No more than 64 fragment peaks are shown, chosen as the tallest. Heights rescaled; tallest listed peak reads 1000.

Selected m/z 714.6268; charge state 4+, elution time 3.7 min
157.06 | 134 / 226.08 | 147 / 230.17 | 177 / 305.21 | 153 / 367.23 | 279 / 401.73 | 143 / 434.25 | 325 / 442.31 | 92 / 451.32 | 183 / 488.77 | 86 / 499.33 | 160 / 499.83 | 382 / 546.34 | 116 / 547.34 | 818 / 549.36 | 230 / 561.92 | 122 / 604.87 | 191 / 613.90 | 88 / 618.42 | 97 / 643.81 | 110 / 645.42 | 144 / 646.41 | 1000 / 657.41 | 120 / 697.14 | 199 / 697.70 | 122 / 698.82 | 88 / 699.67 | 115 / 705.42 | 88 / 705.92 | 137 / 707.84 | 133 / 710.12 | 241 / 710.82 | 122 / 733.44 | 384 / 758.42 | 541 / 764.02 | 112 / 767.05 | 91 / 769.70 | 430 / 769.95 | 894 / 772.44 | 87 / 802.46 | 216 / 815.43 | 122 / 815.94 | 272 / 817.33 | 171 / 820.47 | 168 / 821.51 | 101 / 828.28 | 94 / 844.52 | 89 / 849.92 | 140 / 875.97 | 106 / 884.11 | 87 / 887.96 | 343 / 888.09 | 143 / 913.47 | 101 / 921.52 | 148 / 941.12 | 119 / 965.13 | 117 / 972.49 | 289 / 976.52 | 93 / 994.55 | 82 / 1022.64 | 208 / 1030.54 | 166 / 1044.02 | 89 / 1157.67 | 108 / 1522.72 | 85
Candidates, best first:
* (+304.21)-ELVSSSSSGSDSDSEVDK(+304.21)K(+304.21) | 0.99
PTMs: a TMTpro tag on the N-terminus, a TMTpro tag on K18 and a TMTpro tag on K19 | Molecular formula: C100[13C]21H202N24[15N]6O47 | Calculated mass: 2854.4865 Da | Explained intensity: 48% | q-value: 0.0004 | From protein: Activated RNA polymerase II transcriptional coactivator p15 (SUB1, P53999) | Protein's organism: Homo sapiens
Peaks accounted for: {"451.32": "y1", "442.31": "y2^2+", "499.83": "y3^2+", "549.36": "y4^2+", "657.41": "y6^2+", "758.42": "y8^2+", "815.94": "y9^2+", "887.96": "y11^2+", "434.25": "b1", "547.34": "b2", "646.41": "b3", "733.44": "b4", "820.47": "b5", "994.55": "b7", "604.87": "y5-H2O^2+", "705.92": "y7-H2O^2+", "802.46": "b5-H2O", "976.52": "b7-H2O", "618.42": "a3", "710.12": "p-H2O^4+", "305.21": "cleaved tag"}

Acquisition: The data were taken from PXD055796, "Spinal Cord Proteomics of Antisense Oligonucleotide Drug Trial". The biological material was derived from Homo sapiens. Digestion protease: trypsin. Which instrument and fragmentation? Orbitrap Astral and HCD.